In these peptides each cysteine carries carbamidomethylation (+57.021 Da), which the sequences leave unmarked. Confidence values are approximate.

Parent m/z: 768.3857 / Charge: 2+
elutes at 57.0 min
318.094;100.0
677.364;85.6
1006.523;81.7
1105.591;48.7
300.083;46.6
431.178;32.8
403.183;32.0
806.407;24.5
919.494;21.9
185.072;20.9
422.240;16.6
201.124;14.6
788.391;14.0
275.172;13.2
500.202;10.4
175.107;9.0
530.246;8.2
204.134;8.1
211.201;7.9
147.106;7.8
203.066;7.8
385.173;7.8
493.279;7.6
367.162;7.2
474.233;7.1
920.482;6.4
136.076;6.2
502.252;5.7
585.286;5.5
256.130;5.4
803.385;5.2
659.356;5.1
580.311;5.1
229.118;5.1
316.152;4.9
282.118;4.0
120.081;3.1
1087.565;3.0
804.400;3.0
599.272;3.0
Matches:
  DSDIVSLEPSAFAGK (99%)
Modifications: none
Molecular formula: C67H106N16O25
Monoisotopic mass: 1534.7515 Da
Explained intensity: 86%
Bonds covered: 12 of 14
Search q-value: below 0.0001
Species: Brucella abortus
Observed mass: 1534.757 Da
Identified fragments: {"b3": 318.094, "y7": 677.364, "y10": 1006.523, "y11": 1105.591, "b3-H2O": 300.083, "b4": 431.178, "a4": 403.183, "y8": 806.407, "y9": 919.494, "y4": 422.240, "SL internal": 201.124, "y8-H2O": 788.391, "y3": 275.172, "b5": 530.246, "y2": 204.134, "b2": 203.066, "EPSA internal": 385.173, "y5": 493.279, "PSAFA internal": 474.233, "a5": 502.252, "PSA internal": 256.130, "y7-H2O": 659.356, "y6": 580.311, "DI internal": 229.118, "SDI internal": 316.152, "immonium F": 120.081, "b6-H2O": 599.272}

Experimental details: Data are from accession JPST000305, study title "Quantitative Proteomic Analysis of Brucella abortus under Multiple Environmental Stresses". Source species: Brucella abortus. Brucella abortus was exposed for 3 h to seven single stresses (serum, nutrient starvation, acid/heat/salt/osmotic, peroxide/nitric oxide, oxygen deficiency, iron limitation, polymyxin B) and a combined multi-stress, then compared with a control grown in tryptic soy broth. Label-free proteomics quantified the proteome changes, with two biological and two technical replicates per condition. Sample details: strain: 104-M; material: cells. Digested with trypsin. The instrument in this experiment was Q Exactive.